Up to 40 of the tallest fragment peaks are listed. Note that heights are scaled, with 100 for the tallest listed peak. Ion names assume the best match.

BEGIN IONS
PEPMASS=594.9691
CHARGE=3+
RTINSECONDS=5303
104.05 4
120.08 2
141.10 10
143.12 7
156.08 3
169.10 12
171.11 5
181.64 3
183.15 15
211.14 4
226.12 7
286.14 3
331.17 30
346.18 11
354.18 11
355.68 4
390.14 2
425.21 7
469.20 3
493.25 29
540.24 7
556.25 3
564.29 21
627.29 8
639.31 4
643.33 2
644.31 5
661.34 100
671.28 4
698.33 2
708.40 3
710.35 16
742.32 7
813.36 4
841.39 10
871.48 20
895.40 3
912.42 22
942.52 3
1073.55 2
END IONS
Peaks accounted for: 661.34: y7+, 331.17: y7++, 493.25: y5+, 912.42: b9+, 564.29: y6+, 871.48: y9+, 710.35: b7+, 183.15: int PI-CO, 169.10: int AP, 346.18: y4+, 354.18: int PQQ, 141.10: int AP-CO, 841.39: b8+, 627.29: int PQQAMA, 143.12: a2+, 425.21: int PQQA, 226.12: int PQ, 171.11: b2+, 644.31: y7-NH3+, 639.31: b6+, 211.14: int PI, 104.05: imm. M, 895.40: b9-NH3+, 942.52: y10+, 469.20: int DPQQ, 556.25: int PQQAM, 286.14: b3+, 120.08: imm. F, 1073.55: y11+
Peptide: AVDPQQAMAPIPAFGGGR
Match probability: 0.99
Modifications: none | Chemical formula: C78H123N23O23S | Calculated monoisotopic mass: 1781.8883 Da | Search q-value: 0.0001 | From protein: Small ribosomal subunit protein eS17z (RPS17A, P49205) | Organism: Arabidopsis thaliana | Measured neutral mass: 1781.885 Da | Order not fixed by the main ion series: A1-V2, P4-Q6, P10-I11, G15-R18

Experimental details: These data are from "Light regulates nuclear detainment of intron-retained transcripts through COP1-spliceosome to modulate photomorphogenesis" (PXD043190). Taxonomy: Arabidopsis thaliana. The study asks how light and the E3 ligase COP1 control intron retention and nuclear detainment of intron-retained transcripts through the spliceosome during Arabidopsis seedling photomorphogenesis. For this proteomics part, tagged dominant cop1-6 suppressor proteins (DCS1–DCS6) were immunoprecipitated from overexpression lines, and co-purified proteins were identified to define the DCS interactomes and their links to the spliceosome. Recorded for this sample: genotype: DCS1 overexpression (YFP tag); treatment: immunoprecipitation bait DCS1 (YFP tag). Proteins were cut into peptides with trypsin. MS/MS on Orbitrap Fusion, fragmentation by HCD.